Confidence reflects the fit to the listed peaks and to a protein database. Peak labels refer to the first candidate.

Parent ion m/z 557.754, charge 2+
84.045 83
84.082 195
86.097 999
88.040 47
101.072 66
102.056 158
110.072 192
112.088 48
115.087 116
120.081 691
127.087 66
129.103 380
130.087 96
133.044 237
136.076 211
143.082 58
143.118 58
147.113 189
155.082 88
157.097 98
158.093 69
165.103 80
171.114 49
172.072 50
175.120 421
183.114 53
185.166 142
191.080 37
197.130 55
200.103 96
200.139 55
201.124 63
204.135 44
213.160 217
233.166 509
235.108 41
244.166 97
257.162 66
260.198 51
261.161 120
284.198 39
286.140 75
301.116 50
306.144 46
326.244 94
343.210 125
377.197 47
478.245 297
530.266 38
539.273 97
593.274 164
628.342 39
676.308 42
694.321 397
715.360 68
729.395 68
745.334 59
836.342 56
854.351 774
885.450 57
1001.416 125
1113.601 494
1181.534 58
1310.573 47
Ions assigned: 175.120 -> y1, 377.197 -> y3, 478.245 -> y4, 593.274 -> y5, 694.321 -> y6, 854.351 -> y7, 1001.416 -> y8, 261.161 -> b2, 158.093 -> y1-NH3, 676.308 -> y6-H2O, 836.342 -> y7-H2O, 233.166 -> a2, 86.097 -> immonium L/I, 88.040 -> immonium D, 112.088 -> immonium R-NH3, 120.081 -> immonium F, 133.044 -> immonium C(cam)
Suggested sequence: LFC[+57.0215]TDTAMR [near certain]
Modified residues: carbamidomethylation on C3; Calculated monoisotopic mass: 1113.4947 Da; Intensity explained: 52%; Bond coverage: 7 of 8; Source protein: Acyl-CoA dehydrogenase (acdA1, A0ABY3YTN0); Neutral mass: 1113.493 Da; Stretches of unproven order: A7-M8

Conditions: Sample source (organism): Streptomyces rimosus subsp. rimosus. Experimental condition: material: cells. Digested with trypsin. Acquisition was done on Q Exactive HF. Where isotope peaks gave a fragment's charge, it was converted to its singly charged m/z.